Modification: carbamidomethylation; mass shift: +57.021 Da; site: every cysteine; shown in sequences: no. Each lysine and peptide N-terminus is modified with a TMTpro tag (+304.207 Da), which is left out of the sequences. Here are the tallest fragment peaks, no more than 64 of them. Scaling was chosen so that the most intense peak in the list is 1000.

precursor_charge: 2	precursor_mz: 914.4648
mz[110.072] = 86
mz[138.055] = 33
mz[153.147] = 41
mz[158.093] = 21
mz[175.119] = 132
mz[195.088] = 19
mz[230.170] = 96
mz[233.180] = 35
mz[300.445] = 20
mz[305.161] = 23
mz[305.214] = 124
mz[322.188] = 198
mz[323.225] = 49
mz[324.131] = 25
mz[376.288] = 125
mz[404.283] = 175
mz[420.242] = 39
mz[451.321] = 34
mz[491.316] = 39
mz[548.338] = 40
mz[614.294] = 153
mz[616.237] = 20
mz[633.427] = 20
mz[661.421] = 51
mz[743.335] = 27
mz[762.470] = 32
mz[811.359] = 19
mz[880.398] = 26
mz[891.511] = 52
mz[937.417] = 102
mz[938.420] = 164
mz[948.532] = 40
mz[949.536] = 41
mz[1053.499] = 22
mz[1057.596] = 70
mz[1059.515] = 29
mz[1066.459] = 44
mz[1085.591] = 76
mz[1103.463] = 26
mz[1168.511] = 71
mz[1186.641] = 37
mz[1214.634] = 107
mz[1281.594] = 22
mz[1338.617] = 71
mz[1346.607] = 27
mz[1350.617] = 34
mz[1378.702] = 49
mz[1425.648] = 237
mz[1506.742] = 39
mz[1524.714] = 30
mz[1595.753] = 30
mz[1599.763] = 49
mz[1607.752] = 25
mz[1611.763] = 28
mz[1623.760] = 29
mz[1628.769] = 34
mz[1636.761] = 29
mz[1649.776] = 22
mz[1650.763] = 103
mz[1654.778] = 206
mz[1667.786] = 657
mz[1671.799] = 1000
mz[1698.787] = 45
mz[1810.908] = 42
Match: VSGLTEGHEYEFR (high, 99%)
Molecular formula: C75[13C]7H123N19[15N]2O26
Calculated monoisotopic mass: 1826.9124 Da
Precursor error: +1.5 ppm
Share of listed intensity explained: 35%
Backbone bonds with an ion: 11 of 12
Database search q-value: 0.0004
Protein's organism: Homo sapiens
Measured neutral mass: 1826.915 Da
Matched peaks:
m/z 175.119: y1
m/z 322.188: y2
m/z 614.294: y4
m/z 743.335: y5
m/z 880.398: y6
m/z 937.417: y7
m/z 1066.459: y8
m/z 404.283: b1
m/z 491.316: b2
m/z 548.338: b3
m/z 661.421: b4
m/z 762.470: b5
m/z 891.511: b6
m/z 948.532: b7
m/z 1085.591: b8
m/z 1214.634: b9
m/z 1506.742: b11
m/z 158.093: y1-NH3
m/z 305.161: y2-NH3
m/z 376.288: a1
m/z 633.427: a4
m/z 1057.596: a8
m/z 1186.641: a9
m/z 324.131: internal EGH
m/z 110.072: immonium H
m/z 305.214: intact tag
m/z 949.536: b7+i

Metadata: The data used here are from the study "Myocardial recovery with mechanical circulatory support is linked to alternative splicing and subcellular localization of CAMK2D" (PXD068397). The sample was taken from Homo sapiens. Proteolytic enzyme: trypsin. Data acquired on Q Exactive HF-X. Processing: isotope clusters collapsed and converted to charge 1; other peaks left as measured.